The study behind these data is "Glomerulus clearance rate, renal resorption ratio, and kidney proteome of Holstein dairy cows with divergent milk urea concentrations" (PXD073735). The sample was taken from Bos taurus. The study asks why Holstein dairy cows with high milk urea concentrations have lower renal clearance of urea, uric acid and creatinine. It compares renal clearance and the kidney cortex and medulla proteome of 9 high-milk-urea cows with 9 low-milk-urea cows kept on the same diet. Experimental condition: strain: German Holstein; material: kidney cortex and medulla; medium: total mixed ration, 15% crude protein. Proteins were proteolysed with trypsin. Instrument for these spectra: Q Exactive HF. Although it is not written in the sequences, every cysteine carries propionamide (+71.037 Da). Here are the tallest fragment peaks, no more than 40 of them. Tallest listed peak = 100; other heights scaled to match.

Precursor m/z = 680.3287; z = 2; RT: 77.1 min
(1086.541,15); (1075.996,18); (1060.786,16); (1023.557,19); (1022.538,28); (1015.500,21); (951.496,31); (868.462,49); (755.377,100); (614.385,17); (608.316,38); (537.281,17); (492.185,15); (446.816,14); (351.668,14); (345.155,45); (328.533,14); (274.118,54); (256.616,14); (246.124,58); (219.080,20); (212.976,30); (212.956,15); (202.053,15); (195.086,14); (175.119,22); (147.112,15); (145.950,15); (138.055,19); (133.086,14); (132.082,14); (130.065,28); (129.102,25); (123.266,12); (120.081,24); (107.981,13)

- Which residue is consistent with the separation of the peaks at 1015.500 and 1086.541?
  A difference of 71.041 is observed; it matches alanine (A), residue mass 71.037.

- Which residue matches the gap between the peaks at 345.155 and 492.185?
  The gap amounts to 147.030; the matching residue is methionine (M) with oxidation at residue mass 147.035.

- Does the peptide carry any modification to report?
  Yes. What should be reported: oxidation on M4.

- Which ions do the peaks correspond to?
  y(7) 755.38, a(2) 246.12, b(2) 274.12, y(8) 868.46, b(3) 345.16, y(6) 608.32, y(9)-CH4SO 951.50, y(10)-CH4SO 1022.54, imm. F 120.08, y(1) 175.12, y(9) 1015.50, internal AM(ox) 219.08, y(5) 537.28, b(4) 492.19, y(10) 1086.54

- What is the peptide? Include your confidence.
  1) SWAM(ox)LFASAGFR	firm

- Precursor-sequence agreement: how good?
  The calculated value is m/z 680.3293, and the resulting error is -1.0 ppm.